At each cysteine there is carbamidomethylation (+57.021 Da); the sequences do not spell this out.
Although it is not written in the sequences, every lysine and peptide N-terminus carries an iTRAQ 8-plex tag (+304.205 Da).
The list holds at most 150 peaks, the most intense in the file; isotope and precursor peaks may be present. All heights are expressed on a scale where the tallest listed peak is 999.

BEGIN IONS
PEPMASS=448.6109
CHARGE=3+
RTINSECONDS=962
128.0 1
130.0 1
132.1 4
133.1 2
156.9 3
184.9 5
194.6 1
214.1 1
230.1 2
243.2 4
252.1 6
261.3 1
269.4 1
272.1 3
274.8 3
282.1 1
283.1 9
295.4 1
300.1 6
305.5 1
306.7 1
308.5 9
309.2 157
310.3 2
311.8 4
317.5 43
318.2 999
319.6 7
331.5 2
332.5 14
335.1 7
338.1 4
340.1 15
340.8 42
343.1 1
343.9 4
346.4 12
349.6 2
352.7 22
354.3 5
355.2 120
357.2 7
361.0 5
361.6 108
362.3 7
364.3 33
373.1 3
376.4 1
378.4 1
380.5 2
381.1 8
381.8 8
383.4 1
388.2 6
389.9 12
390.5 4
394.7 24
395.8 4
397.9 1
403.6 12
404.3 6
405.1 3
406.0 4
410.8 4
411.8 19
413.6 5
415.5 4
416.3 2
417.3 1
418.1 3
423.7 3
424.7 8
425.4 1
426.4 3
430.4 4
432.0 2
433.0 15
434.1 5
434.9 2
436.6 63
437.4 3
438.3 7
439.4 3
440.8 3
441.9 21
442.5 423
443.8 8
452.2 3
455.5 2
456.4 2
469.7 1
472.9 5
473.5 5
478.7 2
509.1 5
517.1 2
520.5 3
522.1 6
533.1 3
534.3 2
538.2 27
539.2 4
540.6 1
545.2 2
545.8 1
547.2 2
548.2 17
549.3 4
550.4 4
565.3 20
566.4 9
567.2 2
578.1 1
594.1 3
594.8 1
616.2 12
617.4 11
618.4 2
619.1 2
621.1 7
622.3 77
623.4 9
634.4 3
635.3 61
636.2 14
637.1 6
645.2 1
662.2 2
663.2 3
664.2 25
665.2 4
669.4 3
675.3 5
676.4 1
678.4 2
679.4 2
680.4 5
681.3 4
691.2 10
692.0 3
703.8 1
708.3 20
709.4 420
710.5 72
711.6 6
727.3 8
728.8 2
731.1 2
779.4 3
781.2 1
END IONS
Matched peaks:
538.2 y2
635.3 y3
318.2 y3++
361.6 y4++
622.3 b3
709.4 b4
355.2 b4++
309.2 y3-H2O++
352.7 y4-H2O++
394.7 b5-H2O++
442.5 precursor-H2O+++
539.2 y2 isotope
623.4 b3 isotope
636.2 y3 isotope
710.5 b4 isotope
Likeliest peptide: FGLSPSK (probable, 85%)
Molecular formula: C48[13C]14H102N14[15N]2O16
Calculated mass: 1342.8070 Da
Matched intensity: 76%
Protein match: Cell division control protein 48 (CDC48, P25694)
Residues: 516-522
Protein's organism: Saccharomyces cerevisiae

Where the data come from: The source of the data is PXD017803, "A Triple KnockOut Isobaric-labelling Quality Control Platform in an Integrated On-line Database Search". The analysed material came from Saccharomyces cerevisiae. Protease used: trypsin. Note that fragmentation was by CID. Fragment masses are of low resolution, good to about 0.5 m/z.